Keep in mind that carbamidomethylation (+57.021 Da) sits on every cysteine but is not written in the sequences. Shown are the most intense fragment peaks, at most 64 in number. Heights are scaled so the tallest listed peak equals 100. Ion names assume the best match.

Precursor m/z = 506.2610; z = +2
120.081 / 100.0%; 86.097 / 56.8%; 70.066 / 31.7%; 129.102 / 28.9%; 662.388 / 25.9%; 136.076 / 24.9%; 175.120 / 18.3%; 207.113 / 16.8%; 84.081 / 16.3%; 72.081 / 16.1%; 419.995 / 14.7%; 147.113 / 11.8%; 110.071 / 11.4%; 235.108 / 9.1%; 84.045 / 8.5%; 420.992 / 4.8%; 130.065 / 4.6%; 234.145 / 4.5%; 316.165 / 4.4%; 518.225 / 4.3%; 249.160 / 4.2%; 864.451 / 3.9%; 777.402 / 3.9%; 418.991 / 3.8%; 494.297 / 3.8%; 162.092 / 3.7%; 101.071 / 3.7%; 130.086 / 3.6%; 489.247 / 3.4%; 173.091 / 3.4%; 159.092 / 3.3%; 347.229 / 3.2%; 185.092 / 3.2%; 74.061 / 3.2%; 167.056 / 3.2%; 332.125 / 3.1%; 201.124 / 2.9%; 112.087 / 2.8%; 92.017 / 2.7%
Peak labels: y1 +K at 147.113, y2 +S at 234.145, y3 +I at 347.229, y4 +F at 494.297, y6 +PA at 662.388, y8 +SD at 864.451, b2 +FS at 235.108, b5 +DPA at 518.225, y1-H2O at 129.102, y1-NH3 at 130.086, b3-H2O at 332.125, a2 at 207.113, int. IS at 201.124, int. PAF at 316.165, imm P at 70.066, imm K-NH3 at 84.081, imm L/I at 86.097, imm F at 120.081
Peptide call: FSDPAFISK (prob. 99%)
Chemical formula: C48H70N10O14 | Error: +0.1 ppm | Backbone bonds with an ion: 7 of 8 | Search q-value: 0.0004 | Taxon: Homo sapiens | Precursor neutral mass: 1010.507 Da

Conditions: Sample: Homo sapiens. Sample conditions: material: depleted plasma; time: baseline; treatment: none (pre-treatment); clinical group: axial spondyloarthritis, responder. Peptides were produced with trypsin as the protease. Instrument | Q Exactive HF.